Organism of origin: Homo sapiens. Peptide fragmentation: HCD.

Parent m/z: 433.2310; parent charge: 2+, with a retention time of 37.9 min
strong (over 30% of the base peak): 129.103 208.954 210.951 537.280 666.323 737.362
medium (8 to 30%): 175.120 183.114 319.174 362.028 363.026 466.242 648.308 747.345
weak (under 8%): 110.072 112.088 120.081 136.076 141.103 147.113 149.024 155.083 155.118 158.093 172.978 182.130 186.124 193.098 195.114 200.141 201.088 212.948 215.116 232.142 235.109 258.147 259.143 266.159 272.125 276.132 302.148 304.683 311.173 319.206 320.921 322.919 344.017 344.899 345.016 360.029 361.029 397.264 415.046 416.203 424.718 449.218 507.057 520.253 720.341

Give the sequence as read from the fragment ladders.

Charge 2+ and m/z 433.2310 put the neutral mass of the precursor at 864.447 Da.

y series, read from the C-terminus, beginning at water plus a proton (19.018):
y1 175.120: +156.102 = R
y2 232.142: +57.022 = G
y3 319.174: +87.032 = S
y4 466.242: +147.068 = F
y5 537.280: +71.038 = A
y6 666.323: +129.043 = E
y7 737.362: +71.039 = A
Beyond the last y ion, up to the whole peptide (MH+): 128.09 = K

The peptide matched here is KAEAFSGR; its mass is calculated as 864.445 Da.

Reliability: confident
Assignments: 175.120 [y1 +R]; 232.142 [y2 +G]; 319.174 [y3 +S]; 466.242 [y4 +F]; 537.280 [y5 +A]; 666.323 [y6 +E]; 737.362 [y7 +A]; 200.141 [b2 +KA]; 158.093 [y1-NH3]; 215.116 [y2-NH3]; 302.148 [y3-NH3]; 449.218 [y4-NH3]; 520.253 [y5-NH3]; 648.308 [y6-H2O]; 720.341 [y7-NH3]; 182.130 [b2-H2O]; 183.114 [b2-NH3]; 311.173 [b3-H2O]; 424.718 [precursor-NH3++]; 201.088 [internal-AE]; 235.109 [internal-FS]; 272.125 [internal-AEA]; 112.088 [imm R-NH3]; 120.081 [imm F]